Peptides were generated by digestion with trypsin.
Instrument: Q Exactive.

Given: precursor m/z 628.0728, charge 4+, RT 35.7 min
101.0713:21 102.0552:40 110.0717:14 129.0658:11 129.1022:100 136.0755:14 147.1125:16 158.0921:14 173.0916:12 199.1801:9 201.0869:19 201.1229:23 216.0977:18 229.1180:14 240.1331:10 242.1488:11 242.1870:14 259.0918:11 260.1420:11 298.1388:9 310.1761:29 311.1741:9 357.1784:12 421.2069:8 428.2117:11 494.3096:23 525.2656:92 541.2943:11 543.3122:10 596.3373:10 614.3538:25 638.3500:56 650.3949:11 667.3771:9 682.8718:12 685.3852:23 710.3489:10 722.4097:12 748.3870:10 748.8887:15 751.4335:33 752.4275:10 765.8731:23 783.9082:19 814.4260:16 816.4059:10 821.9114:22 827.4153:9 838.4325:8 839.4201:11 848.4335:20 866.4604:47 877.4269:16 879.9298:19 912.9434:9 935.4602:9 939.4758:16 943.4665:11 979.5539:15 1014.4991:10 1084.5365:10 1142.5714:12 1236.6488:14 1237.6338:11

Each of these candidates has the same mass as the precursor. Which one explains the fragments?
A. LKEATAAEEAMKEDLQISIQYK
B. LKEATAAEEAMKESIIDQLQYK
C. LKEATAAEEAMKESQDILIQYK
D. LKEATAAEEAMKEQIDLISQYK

LKEATAAEEAMKEQIDLISQYK, listed as D. Series b and y, matched ions: 18 for A, 15 for B, 15 for C and 22 for D.

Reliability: 90%
Assigned peaks: [(101.0713, "imm Q"), (102.0552, "imm E"), (129.1022, "y1-H2O"), (136.0755, "imm Y"), (147.1125, "y1"), (173.0916, "internal AT"), (201.0869, "internal EA"), (201.1229, "internal IS"), (216.0977, "internal SQ"), (229.1180, "internal ID"), (242.1488, "internal QI"), (242.1870, "b2"), (259.0918, "internal EE"), (260.1420, "internal MK"), (310.1761, "y2"), (357.1784, "internal QID"), (421.2069, "y3-NH3"), (525.2656, "y4"), (543.3122, "b5"), (596.3373, "b6-H2O"), (614.3538, "b6"), (638.3500, "y5"), (667.3771, "b7-H2O"), (682.8718, "y11++"), (685.3852, "b7"), (748.3870, "y12++"), (748.8887, "y12++ iso1"), (751.4335, "y6"), (765.8731, "b14++"), (783.9082, "y13++"), (814.4260, "b8"), (839.4201, "y14-H2O++"), (848.4335, "y14++"), (866.4604, "y7"), (879.9298, "b16++"), (912.9434, "y15++"), (939.4758, "y16-H2O++"), (943.4665, "b9"), (979.5539, "y8"), (1014.4991, "b10"), (1236.6488, "y10")]